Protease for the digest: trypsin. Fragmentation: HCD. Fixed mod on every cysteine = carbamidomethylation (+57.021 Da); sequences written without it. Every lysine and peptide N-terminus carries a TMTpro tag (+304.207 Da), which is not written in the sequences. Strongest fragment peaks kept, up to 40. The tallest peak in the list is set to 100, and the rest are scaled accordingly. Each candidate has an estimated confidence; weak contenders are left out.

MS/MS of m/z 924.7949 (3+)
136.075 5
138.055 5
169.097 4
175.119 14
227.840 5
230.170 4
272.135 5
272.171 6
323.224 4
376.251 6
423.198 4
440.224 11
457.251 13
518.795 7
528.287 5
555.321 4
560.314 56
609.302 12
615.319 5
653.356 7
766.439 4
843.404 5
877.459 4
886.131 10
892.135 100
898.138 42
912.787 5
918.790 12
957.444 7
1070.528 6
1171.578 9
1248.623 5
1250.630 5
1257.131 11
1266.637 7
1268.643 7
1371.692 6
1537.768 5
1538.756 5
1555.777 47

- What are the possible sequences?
  AYNLNRT[+79.9663]PSTVTLNNNSAPANR (near certain)

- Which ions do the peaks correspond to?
  y1 (175.119) | y4 (457.251) | y5 (528.287) | y6 (615.319) | y8 (843.404) | y9 (957.444) | y10 (1070.528) | y11 (1171.578) | y13 (1371.692) | y15 (1555.777) | b1 (376.251) | b3 (653.356) | b4 (766.439) | b6^2+ (518.795) | b7^2+ (609.302) | y2-17 (272.135) | y4-17 (440.224) | y15-18 (1537.768) | y15-17 (1538.756) | b7-98^2+ (560.314) | precursor-98^3+ (892.135) | precursor-18^3+ (918.790) | AP internal (169.097) | Imm-Y (136.075)

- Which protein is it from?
  Kinase D-interacting substrate of 220 kDa (KIDINS220, Q9ULH0), residues 1673 to 1694.